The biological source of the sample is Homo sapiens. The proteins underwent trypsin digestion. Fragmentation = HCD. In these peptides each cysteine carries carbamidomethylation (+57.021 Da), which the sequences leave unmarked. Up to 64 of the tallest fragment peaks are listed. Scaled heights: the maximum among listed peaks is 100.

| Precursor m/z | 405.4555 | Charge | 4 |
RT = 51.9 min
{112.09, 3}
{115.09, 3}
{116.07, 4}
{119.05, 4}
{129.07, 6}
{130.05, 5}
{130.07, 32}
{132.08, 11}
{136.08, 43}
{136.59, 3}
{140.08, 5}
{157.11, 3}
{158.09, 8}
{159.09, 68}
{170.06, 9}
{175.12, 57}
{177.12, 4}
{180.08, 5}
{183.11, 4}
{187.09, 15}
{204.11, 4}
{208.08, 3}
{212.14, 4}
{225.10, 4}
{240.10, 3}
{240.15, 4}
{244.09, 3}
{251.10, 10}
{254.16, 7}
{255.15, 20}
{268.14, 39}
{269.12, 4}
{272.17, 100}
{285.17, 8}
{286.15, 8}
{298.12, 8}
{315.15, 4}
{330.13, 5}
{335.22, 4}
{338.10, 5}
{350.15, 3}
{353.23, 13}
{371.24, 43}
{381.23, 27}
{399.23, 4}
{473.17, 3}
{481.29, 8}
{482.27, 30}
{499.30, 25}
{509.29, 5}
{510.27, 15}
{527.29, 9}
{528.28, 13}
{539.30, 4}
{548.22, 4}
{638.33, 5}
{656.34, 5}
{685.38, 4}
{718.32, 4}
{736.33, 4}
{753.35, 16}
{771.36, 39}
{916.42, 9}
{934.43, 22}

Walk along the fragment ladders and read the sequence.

The neutral mass is 1617.793 Da for the 4+ precursor at m/z 405.4555.

The y-ion series, read from the C-terminus, with a start of 19.018 (water plus a proton):
y1 175.12: +156.10 = R
y2 272.17: +97.05 = P
y3 371.24: +99.07 = V
y4 499.30: +128.06 = Q
y5 685.38: +186.08 = W
Whole peptide (MH+) minus the last y ion: 933.42 = a gap of unknown composition

b ions in order from the N-terminus, measured from a proton (1.007):
b2 286.15: +285.14 = tentatively E + R, or V + W, order unknown
b3 399.23: +113.08 = L/I
b4 528.28: +129.05 = E
b5 656.34: +128.06 = Q
b6 771.36: +115.02 = D
b7 934.43: +163.07 = Y

The steps fix {285.14}LEQDYWQVPR, where a mass stands for residues that they leave open. L stands for leucine or isoleucine, which have the same mass.

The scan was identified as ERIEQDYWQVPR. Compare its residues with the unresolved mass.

ER weighs 285.144, for the gap of 285.14.
The whole peptide comes to 1617.790 Da, against 1617.793 measured.

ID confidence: 99%
Annotation:
m/z 175.12: y1
m/z 272.17: y2
m/z 136.59: y2 2+
m/z 371.24: y3
m/z 499.30: y4
m/z 685.38: y5
m/z 286.15: b2
m/z 399.23: b3
m/z 528.28: b4
m/z 656.34: b5
m/z 771.36: b6
m/z 934.43: b7
m/z 157.11: y1-H2O
m/z 158.09: y1-NH3
m/z 254.16: y2-H2O
m/z 255.15: y2-NH3
m/z 353.23: y3-H2O
m/z 481.29: y4-H2O
m/z 482.27: y4-NH3
m/z 268.14: b2-H2O
m/z 269.12: b2-NH3
m/z 381.23: b3-H2O
m/z 510.27: b4-H2O
m/z 638.33: b5-H2O
m/z 753.35: b6-H2O
m/z 916.42: b7-H2O
m/z 244.09: internal QD
m/z 315.15: internal WQ
m/z 350.15: internal YW
m/z 527.29: internal RIEQ
m/z 112.09: immonium R-NH3
m/z 136.08: immonium Y
m/z 159.09: immonium W